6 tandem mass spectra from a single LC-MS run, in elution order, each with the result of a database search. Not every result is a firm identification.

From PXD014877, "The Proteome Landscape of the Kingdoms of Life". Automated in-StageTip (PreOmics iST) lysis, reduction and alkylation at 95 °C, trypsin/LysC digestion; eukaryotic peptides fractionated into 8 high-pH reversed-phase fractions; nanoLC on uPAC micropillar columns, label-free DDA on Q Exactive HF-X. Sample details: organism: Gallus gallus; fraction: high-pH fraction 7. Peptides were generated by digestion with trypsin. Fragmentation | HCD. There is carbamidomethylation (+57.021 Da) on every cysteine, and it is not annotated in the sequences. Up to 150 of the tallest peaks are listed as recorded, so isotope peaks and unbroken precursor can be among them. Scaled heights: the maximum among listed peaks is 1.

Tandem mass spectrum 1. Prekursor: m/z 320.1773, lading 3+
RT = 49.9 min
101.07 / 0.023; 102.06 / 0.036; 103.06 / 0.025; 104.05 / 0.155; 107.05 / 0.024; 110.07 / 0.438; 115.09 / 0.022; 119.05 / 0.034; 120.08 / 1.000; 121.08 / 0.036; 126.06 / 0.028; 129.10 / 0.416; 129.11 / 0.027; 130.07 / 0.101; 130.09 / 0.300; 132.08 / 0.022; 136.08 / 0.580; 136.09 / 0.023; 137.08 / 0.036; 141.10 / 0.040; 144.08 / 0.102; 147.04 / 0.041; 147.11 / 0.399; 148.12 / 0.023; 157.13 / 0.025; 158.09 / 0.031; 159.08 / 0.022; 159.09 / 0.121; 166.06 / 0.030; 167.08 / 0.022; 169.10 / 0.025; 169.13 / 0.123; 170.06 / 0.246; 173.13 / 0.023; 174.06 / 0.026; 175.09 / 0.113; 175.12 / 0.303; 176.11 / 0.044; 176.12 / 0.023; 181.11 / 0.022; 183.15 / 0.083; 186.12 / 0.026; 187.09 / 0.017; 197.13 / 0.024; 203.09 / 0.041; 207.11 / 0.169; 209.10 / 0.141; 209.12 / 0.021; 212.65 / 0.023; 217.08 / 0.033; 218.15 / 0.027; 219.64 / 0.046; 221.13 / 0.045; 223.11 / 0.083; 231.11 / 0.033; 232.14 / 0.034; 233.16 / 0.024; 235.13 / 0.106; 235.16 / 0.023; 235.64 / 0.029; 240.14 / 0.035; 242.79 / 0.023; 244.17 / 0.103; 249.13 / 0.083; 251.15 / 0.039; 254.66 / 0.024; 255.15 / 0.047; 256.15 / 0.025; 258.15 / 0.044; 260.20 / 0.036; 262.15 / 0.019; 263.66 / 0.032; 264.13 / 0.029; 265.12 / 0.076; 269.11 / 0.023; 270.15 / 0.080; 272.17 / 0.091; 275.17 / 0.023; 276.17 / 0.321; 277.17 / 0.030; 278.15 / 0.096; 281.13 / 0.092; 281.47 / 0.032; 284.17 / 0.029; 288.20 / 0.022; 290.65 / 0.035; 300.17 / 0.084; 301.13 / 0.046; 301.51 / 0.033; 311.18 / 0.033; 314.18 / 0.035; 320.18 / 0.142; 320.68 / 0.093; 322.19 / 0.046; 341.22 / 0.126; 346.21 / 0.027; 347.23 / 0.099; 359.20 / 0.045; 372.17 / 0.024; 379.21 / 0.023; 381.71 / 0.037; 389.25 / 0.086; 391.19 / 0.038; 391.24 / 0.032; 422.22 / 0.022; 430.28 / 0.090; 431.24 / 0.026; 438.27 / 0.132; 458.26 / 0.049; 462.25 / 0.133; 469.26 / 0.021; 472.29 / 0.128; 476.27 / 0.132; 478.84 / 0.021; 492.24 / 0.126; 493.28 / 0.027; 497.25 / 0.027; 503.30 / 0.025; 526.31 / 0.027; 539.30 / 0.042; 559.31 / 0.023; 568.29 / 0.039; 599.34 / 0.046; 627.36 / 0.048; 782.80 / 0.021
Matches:
- PVYHAIMK (99%)
Modifications: none; Mass error: -0.6 ppm; Share of listed intensity explained: 31%; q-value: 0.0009; Observed mass: 957.510 Da; Stretches of unproven order: none
Fragment ions: 147.11 y(1); 278.15 y(2); 391.24 y(3); 599.34 y(5); 300.17 y(5)++; 381.71 y(6)++; 431.24 y(7)++; 197.13 b(2); 497.25 b(4); 249.13 b(4)++; 568.29 b(5); 129.10 y(1)-H2O; 130.09 y(1)-NH3; 169.13 a(2); 469.26 a(4); 314.18 p-H2O+++; 322.19 internal HAI; 372.17 internal YHA; 104.05 immonium M; 110.07 immonium H; 136.08 immonium Y; 137.08 immonium Y iso1; 148.12 y(1) iso1

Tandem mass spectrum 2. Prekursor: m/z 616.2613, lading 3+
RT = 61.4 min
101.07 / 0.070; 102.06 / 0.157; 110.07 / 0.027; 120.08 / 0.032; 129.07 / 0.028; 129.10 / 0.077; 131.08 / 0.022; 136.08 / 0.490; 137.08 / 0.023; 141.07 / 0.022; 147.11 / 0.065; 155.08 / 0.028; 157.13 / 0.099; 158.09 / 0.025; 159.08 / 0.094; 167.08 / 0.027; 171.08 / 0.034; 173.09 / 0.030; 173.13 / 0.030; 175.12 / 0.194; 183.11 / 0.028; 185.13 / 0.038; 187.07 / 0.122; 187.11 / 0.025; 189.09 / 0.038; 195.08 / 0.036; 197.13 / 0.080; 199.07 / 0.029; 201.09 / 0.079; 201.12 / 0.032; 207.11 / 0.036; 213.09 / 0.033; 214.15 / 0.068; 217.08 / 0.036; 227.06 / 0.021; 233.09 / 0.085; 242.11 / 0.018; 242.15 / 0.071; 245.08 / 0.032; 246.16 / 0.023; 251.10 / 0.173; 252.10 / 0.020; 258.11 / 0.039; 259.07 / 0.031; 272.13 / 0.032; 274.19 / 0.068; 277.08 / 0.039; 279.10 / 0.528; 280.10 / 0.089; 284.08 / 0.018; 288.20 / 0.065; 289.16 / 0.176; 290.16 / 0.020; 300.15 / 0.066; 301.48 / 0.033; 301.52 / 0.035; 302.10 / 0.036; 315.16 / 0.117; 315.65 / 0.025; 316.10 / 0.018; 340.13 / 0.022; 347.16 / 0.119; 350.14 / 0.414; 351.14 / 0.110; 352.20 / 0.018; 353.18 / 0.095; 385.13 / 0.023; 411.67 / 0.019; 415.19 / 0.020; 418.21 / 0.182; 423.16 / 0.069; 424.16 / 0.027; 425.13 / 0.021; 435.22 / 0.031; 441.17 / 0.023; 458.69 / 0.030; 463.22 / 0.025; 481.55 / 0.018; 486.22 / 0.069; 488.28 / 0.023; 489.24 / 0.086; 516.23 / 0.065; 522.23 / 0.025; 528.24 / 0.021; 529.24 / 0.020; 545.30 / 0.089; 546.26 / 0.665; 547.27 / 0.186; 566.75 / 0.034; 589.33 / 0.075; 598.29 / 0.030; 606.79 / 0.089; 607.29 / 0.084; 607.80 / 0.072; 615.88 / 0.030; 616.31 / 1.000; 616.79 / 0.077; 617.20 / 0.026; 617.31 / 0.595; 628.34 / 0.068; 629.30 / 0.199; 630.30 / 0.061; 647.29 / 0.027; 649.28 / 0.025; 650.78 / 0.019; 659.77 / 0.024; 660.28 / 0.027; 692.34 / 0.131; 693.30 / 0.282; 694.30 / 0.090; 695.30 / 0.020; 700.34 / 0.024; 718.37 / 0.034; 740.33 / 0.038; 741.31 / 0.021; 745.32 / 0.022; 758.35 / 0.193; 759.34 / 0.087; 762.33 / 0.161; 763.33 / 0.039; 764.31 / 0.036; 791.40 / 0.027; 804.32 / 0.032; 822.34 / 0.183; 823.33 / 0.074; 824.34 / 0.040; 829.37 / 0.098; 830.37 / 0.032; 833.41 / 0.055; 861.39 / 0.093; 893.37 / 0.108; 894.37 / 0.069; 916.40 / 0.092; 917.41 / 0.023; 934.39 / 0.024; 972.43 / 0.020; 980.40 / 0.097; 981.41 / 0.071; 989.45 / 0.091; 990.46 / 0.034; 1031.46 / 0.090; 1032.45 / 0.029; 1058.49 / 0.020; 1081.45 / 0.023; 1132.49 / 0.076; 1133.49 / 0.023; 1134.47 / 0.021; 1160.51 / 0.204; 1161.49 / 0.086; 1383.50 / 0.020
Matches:
- YDALGEDTSAEM[Oxidation]GAENR at M+2 (99%)
Modifications: oxidation on M12; Share of listed intensity explained: 50%; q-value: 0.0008; Observed mass: 1845.762 Da (M+2 peak); Stretches of unproven order: Y1-D2, G5-E6
Fragment ions: 175.12 y(1); 289.16 y(2); 418.21 y(3); 489.24 y(4); 546.26 y(5); 693.30 y(6); 347.16 y(6)++; 822.34 y(7); 411.67 y(7)++; 893.37 y(8); 980.40 y(9); 1081.45 y(10); 279.10 b(2); 350.14 b(3); 463.22 b(4); 649.28 b(6); 764.31 b(7); 158.09 y(1)-NH3; 272.13 y(2)-NH3; 629.30 y(6)-CH4SO; 315.16 y(6)-CH4SO++; 804.32 y(7)-H2O; 1132.49 y(11)-CH4SO; 934.39 b(9)-H2O; 1134.47 b(11)-H2O; 251.10 a(2); 435.22 a(4); 101.07 internal GA-CO; 129.07 internal GA; 131.08 internal SA-CO; 141.07 internal SA-H2O; 157.13 internal AL-CO; 159.08 internal SA; 171.08 internal TS-H2O; 173.09 internal AE-CO; 185.13 internal AL; 187.07 internal DA; 189.09 internal TS; 199.07 internal DT-H2O; 201.09 internal AE; 217.08 internal DT; 227.06 internal ED-H2O; 242.15 internal ALG; 245.08 internal ED; 258.11 internal GAE; 259.07 internal EM[Oxidation]-H2O; 277.08 internal EM[Oxidation]; 300.15 internal DAL; 302.10 internal GED; 415.19 internal LGED; 102.06 immonium E; 136.08 immonium Y; 137.08 immonium Y iso1; 252.10 a(2) iso1; 280.10 b(2) iso1; 290.16 y(2) iso1; 351.14 b(3) iso1; 547.27 y(5) iso1; 1133.49 y(11)-CH4SO iso1

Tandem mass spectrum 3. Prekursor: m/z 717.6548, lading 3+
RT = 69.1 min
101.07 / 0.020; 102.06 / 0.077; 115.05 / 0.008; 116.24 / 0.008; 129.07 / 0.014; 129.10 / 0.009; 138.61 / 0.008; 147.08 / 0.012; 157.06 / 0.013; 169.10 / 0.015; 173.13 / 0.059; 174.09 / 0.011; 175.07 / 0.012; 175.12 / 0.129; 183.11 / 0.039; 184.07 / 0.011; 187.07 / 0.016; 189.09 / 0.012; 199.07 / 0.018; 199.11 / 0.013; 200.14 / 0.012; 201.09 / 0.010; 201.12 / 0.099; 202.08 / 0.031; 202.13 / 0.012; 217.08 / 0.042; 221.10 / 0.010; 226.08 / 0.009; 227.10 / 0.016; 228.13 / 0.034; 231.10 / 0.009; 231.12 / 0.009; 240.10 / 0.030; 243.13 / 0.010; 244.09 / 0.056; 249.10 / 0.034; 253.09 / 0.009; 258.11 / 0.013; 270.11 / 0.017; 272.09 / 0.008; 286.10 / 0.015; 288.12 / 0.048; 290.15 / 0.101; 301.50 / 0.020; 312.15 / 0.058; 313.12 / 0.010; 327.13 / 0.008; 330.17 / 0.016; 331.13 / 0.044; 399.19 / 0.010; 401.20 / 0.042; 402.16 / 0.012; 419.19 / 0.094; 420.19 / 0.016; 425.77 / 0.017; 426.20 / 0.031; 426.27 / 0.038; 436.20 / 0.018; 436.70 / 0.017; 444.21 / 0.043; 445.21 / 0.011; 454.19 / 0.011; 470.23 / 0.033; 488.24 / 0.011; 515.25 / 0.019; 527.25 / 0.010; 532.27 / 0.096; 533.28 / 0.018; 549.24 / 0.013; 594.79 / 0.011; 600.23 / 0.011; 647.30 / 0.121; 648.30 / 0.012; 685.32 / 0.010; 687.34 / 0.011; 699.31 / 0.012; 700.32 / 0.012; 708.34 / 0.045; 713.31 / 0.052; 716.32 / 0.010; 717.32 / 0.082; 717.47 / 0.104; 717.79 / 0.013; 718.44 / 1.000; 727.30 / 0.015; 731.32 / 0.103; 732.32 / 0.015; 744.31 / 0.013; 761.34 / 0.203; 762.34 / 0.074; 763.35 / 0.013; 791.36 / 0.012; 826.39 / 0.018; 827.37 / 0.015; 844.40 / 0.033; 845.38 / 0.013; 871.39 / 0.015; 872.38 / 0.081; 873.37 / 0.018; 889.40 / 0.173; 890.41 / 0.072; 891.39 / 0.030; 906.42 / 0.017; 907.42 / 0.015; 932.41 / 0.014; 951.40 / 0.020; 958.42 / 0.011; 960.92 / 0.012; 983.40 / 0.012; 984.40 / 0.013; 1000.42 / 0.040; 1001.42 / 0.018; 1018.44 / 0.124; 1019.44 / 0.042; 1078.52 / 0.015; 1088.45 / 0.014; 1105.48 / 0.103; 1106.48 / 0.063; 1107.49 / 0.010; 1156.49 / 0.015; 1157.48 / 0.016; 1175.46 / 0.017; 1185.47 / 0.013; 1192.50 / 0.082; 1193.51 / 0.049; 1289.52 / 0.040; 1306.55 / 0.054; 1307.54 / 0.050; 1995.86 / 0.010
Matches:
- LSEASGGEINSSEQNDLEDR at M+1 (99%)
Modifications: none; Share of listed intensity explained: 61%; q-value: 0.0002; Observed mass: 2149.943 Da (M+1 peak); Stretches of unproven order: L1-S2, G6-E8
Fragment ions: 175.12 y(1); 290.15 y(2); 419.19 y(3); 532.27 y(4); 647.30 y(5); 761.34 y(6); 889.40 y(7); 1018.44 y(8); 1105.48 y(9); 1192.50 y(10); 1306.55 y(11); 201.12 b(2); 330.17 b(3); 401.20 b(4); 488.24 b(5); 731.32 b(8); 844.40 b(9); 402.16 y(3)-NH3; 515.25 y(4)-NH3; 744.31 y(6)-NH3; 871.39 y(7)-H2O; 872.38 y(7)-NH3; 436.20 y(7)-H2O++; 1088.45 y(9)-NH3; 1289.52 y(11)-NH3; 183.11 b(2)-H2O; 312.15 b(3)-H2O; 470.23 b(5)-H2O; 527.25 b(6)-H2O; 713.31 b(8)-H2O; 826.39 b(9)-H2O; 173.13 a(2); 717.32 p+++; 115.05 internal GG; 147.08 internal SS-CO; 157.06 internal SS-H2O; 174.09 internal NS-CO; 175.07 internal SS; 184.07 internal NS-H2O; 187.07 internal GE; 189.09 internal SE-CO; 199.07 internal SE-H2O; 200.14 internal IN-CO; 201.09 internal EA; 202.08 internal NS; 217.08 internal SE; 226.08 internal GGE-H2O; 228.13 internal IN; 240.10 internal EQ-H2O; 243.13 internal EI; 244.09 internal GGE; 258.11 internal EQ; 270.11 internal SEA-H2O; 288.12 internal SEA; 331.13 internal SGGE; 444.21 internal EINS; 101.07 immonium Q; 102.06 immonium E; 202.13 b(2) iso1; 436.70 y(7)-H2O++ iso1; 445.21 internal EINS iso1; 533.28 y(4) iso1; 648.30 y(5) iso1; 732.32 b(8) iso1; 762.34 y(6) iso1; 763.35 y(6) iso2; 890.41 y(7) iso1; 1019.44 y(8) iso1; 1106.48 y(9) iso1; 1107.49 y(9) iso2; 1193.51 y(10) iso1

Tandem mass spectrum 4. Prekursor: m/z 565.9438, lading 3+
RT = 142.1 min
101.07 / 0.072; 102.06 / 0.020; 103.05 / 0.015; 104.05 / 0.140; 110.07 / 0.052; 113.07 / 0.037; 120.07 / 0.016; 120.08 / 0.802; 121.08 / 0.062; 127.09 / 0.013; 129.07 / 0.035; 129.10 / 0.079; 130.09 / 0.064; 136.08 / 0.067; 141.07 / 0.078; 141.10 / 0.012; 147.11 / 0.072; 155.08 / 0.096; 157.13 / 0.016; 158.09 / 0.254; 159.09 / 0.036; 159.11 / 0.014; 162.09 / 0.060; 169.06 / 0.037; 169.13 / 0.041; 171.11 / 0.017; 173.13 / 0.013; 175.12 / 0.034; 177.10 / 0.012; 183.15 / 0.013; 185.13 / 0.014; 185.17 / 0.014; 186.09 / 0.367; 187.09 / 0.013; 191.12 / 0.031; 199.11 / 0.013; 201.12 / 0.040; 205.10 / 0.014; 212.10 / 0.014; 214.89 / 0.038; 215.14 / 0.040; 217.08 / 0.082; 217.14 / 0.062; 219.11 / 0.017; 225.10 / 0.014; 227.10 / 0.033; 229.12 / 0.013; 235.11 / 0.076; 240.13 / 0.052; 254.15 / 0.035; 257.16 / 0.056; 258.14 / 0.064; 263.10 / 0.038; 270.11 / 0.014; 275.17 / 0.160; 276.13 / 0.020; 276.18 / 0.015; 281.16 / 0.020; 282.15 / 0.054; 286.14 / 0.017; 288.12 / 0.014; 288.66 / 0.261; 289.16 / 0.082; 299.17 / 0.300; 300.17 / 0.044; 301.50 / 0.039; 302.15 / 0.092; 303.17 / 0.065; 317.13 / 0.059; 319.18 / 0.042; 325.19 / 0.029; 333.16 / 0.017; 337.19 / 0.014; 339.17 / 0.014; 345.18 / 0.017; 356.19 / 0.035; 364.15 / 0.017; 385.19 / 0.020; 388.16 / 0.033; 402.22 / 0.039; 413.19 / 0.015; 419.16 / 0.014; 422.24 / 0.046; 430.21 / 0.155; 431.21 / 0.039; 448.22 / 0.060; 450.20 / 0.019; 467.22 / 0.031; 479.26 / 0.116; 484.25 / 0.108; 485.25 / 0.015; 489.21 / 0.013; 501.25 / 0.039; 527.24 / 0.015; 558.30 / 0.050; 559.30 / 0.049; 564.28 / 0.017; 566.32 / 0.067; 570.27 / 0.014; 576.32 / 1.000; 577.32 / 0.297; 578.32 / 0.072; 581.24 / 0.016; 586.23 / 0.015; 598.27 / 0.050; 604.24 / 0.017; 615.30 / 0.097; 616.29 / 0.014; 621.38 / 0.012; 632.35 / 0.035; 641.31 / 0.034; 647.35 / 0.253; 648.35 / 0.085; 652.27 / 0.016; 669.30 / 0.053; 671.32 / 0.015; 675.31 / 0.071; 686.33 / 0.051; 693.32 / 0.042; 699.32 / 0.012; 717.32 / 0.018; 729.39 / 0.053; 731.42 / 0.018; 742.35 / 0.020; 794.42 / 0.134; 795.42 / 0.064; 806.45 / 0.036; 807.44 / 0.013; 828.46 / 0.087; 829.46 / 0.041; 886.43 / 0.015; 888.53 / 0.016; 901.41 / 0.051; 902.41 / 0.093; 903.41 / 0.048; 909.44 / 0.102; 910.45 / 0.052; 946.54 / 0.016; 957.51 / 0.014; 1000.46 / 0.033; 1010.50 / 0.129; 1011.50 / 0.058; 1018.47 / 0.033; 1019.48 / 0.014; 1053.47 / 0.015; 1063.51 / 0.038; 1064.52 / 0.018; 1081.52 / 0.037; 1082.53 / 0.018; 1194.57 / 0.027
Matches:
- NAIGQMATDFAPGFQK (99%)
Modifications: none; Mass error: +0.5 ppm; Share of listed intensity explained: 75%; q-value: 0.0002; Observed mass: 1694.810 Da; Stretches of unproven order: N1-A2
Fragment ions: 147.11 y(1); 275.17 y(2); 422.24 y(3); 479.26 y(4); 240.13 y(4)++; 576.32 y(5); 288.66 y(5)++; 647.35 y(6); 794.42 y(7); 909.44 y(8); 1010.50 y(9); 1081.52 y(10); 186.09 b(2); 299.17 b(3); 356.19 b(4); 484.25 b(5); 615.30 b(6); 686.33 b(7); 902.41 b(9); 129.10 y(1)-H2O; 130.09 y(1)-NH3; 257.16 y(2)-H2O; 258.14 y(2)-NH3; 1063.51 y(10)-H2O; 1194.57 y(11)-H2O; 169.06 b(2)-NH3; 281.16 b(3)-H2O; 282.15 b(3)-NH3; 339.17 b(4)-NH3; 467.22 b(5)-NH3; 598.27 b(6)-NH3; 669.30 b(7)-NH3; 158.09 a(2); 127.09 internal PG-CO; 155.08 internal PG; 157.13 internal AI-CO; 171.11 internal IG; 177.10 internal GF-CO; 185.13 internal AI; 191.12 internal FA-CO; 205.10 internal GF; 217.08 internal TD; 219.11 internal FA; 235.11 internal DF-CO; 263.10 internal DF; 270.11 internal ATD-H2O; 276.13 internal FQ; 288.12 internal ATD; 302.15 internal PGF; 317.13 internal GQM; 333.16 internal GFQ; 364.15 internal TDF; 388.16 internal GQMA; 419.16 internal MATD; 430.21 internal IGQM; 101.07 immonium Q; 104.05 immonium M; 120.08 immonium F; 121.08 immonium F iso1; 276.18 y(2) iso1; 289.16 y(5)++ iso1; 300.17 b(3) iso1; 485.25 b(5) iso1; 577.32 y(5) iso1; 578.32 y(5) iso2; 616.29 b(6) iso1; 648.35 y(6) iso1; 795.42 y(7) iso1; 903.41 b(9) iso1; 910.45 y(8) iso1; 1011.50 y(9) iso1; 1064.52 y(10)-H2O iso1; 1082.53 y(10) iso1

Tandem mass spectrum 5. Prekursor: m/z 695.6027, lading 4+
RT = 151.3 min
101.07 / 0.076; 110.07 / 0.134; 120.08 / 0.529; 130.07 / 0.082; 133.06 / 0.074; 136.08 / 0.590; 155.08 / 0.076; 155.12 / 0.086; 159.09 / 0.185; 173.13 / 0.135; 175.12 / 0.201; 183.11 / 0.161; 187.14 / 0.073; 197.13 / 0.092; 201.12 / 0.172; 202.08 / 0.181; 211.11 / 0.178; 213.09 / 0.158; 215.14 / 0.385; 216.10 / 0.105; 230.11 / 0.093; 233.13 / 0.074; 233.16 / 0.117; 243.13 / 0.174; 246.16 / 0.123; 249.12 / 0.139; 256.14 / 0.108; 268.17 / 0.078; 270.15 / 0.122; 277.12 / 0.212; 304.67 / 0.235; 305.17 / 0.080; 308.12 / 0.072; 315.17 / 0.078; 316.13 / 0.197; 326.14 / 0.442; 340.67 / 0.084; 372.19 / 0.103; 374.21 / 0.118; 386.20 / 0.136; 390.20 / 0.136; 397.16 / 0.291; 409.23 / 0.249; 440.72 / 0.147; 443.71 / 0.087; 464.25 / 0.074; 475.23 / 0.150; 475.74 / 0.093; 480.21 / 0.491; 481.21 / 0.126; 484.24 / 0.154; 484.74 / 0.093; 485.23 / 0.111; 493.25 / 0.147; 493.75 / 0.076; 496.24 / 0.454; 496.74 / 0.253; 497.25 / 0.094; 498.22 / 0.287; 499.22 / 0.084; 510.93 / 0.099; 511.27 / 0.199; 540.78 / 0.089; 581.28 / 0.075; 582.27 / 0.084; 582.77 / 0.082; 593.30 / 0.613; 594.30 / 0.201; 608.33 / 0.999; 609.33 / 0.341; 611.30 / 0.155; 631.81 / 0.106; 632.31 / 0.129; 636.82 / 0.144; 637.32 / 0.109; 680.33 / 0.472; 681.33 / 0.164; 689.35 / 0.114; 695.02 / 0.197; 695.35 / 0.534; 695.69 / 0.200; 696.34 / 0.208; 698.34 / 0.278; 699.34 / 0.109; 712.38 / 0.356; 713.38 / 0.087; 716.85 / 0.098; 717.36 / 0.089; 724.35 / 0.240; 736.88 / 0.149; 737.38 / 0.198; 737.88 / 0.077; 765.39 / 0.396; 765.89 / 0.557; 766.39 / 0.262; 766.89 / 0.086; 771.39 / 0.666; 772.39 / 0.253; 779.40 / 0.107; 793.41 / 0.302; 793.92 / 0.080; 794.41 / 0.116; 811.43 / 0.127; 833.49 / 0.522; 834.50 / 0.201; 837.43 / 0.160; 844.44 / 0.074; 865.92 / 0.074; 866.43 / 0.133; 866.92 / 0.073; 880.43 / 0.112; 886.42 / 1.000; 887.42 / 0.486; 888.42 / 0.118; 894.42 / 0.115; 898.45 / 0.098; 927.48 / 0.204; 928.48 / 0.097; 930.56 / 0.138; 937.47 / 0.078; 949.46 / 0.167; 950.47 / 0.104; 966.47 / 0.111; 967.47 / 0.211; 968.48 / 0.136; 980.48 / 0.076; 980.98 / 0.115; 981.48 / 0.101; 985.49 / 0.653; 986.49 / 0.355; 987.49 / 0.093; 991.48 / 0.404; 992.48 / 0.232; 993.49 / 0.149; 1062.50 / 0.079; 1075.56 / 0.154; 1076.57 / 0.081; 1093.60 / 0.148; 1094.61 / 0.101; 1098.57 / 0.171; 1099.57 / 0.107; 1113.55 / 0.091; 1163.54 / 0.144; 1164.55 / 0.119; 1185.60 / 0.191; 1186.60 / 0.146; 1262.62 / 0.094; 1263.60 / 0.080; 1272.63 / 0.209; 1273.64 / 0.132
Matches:
- EIFISNITQSNPGIVTCLENHPHR at M+3 (75%)
- EIFISNITQSN[Deamidated]PGIVTCLENHPHR at M+2 (10%)
- something else (15%)
Deamidation and a 13C precursor both add about 1 Da.
Observed mass: 2778.382 Da (M+3 peak)
Fragment ions for the leading candidate: 175.12 y(1); 409.23 y(3); 1062.50 y(8); 1163.54 y(9); 582.27 y(9)++; 1262.62 y(10); 631.81 y(10)++; 716.85 y(12)++; 765.39 y(13)++; 865.92 y(15)++; 980.48 y(17)++; 243.13 b(2); 390.20 b(3); 1185.60 y(21)-NH3++; 372.19 b(3)-H2O; 215.14 a(2); 101.07 immonium Q; 110.07 immonium H; 120.08 immonium F; 582.77 y(9)++ iso1; 632.31 y(10)++ iso1; 717.36 y(12)++ iso1; 765.89 y(13)++ iso1; 766.39 y(13)++ iso2; 766.89 y(13)++ iso3; 866.43 y(15)++ iso1; 866.92 y(15)++ iso2; 980.98 y(17)++ iso1; 981.48 y(17)++ iso2; 1164.55 y(9) iso1

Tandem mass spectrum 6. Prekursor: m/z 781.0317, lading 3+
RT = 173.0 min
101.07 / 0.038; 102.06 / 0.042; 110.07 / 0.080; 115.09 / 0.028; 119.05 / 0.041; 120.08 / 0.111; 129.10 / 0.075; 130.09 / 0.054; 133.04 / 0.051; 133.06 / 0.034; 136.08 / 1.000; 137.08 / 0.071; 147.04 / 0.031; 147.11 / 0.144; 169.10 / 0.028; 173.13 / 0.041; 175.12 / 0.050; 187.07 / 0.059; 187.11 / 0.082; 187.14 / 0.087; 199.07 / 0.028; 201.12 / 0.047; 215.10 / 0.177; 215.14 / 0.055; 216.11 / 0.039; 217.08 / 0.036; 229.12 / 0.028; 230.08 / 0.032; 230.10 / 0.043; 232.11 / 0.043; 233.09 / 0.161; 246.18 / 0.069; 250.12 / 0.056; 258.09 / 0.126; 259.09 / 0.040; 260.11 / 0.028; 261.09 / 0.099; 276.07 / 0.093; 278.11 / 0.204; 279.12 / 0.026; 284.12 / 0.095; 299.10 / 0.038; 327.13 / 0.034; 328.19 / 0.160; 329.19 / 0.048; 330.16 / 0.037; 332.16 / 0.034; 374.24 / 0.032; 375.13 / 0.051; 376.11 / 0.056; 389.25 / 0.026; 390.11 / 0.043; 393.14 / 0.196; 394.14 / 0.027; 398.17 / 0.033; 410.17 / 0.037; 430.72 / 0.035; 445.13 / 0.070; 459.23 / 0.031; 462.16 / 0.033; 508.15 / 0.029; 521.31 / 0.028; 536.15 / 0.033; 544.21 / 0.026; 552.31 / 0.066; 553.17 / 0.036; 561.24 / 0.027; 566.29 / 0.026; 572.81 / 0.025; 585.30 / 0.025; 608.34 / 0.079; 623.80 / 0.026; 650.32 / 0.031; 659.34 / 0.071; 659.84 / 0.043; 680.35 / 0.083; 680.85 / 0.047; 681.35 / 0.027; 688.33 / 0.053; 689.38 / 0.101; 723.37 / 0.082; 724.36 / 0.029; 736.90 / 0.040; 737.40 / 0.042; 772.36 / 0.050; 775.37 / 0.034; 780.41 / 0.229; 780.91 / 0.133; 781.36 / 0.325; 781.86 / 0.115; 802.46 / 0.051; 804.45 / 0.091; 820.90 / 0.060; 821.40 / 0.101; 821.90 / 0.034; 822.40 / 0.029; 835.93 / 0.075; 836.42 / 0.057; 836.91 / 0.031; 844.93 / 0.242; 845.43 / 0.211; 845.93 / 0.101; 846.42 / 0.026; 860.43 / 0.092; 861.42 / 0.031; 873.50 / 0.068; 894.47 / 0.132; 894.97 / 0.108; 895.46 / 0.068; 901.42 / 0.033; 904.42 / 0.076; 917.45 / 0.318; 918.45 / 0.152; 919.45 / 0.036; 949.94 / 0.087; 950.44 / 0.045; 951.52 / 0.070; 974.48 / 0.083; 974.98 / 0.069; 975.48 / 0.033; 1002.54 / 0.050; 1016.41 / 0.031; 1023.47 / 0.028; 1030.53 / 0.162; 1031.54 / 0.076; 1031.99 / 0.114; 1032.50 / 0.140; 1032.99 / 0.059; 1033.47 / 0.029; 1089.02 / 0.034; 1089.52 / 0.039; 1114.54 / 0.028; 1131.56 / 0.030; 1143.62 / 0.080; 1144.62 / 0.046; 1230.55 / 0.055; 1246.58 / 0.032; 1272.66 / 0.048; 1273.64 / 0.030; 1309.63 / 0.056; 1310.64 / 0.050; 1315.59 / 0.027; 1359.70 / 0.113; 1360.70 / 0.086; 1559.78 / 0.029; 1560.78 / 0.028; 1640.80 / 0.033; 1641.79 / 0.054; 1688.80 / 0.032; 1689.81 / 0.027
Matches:
- YNDCVESLSELLGHDSFQVK at M+1 (99%)
Modifications: only the fixed ones; Share of listed intensity explained: 56%; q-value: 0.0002; Observed mass: 2340.073 Da (M+1 peak); Stretches of unproven order: E6-L8
Fragment ions: 147.11 y(1); 246.18 y(2); 374.24 y(3); 521.31 y(4); 608.34 y(5); 723.37 y(6); 860.43 y(7); 430.72 y(7)++; 917.45 y(8); 459.23 y(8)++; 1030.53 y(9); 1143.62 y(10); 1272.66 y(11); 1359.70 y(12); 680.35 y(12)++; 844.93 y(15)++; 894.47 y(16)++; 974.48 y(17)++; 1031.99 y(18)++; 688.33 y(18)+++; 1089.02 y(19)++; 278.11 b(2); 393.14 b(3); 553.17 b(4); 129.10 y(1)-H2O; 130.09 y(1)-NH3; 835.93 y(15)-H2O++; 260.11 b(2)-H2O; 261.09 b(2)-NH3; 375.13 b(3)-H2O; 376.11 b(3)-NH3; 250.12 a(2); 173.13 internal SL-CO; 199.07 internal ES-H2O; 201.12 internal SL; 217.08 internal ES; 229.12 internal VE; 230.08 internal ND; 276.07 internal DC; 390.11 internal NDC; 101.07 immonium Q; 102.06 immonium E; 110.07 immonium H; 120.08 immonium F; 133.04 immonium C(cam); 136.08 immonium Y; 137.08 immonium Y iso1; 279.12 b(2) iso1; 394.14 b(3) iso1; 680.85 y(12)++ iso1; 836.42 y(15)-H2O++ iso1; 845.43 y(15)++ iso1; 845.93 y(15)++ iso2; 894.97 y(16)++ iso1; 895.46 y(16)++ iso2; 918.45 y(8) iso1; 919.45 y(8) iso2; 974.98 y(17)++ iso1; 975.48 y(17)++ iso2; 1031.54 y(9) iso1; 1032.50 y(18)++ iso1; 1032.99 y(18)++ iso2; 1089.52 y(19)++ iso1; 1144.62 y(10) iso1; 1360.70 y(12) iso1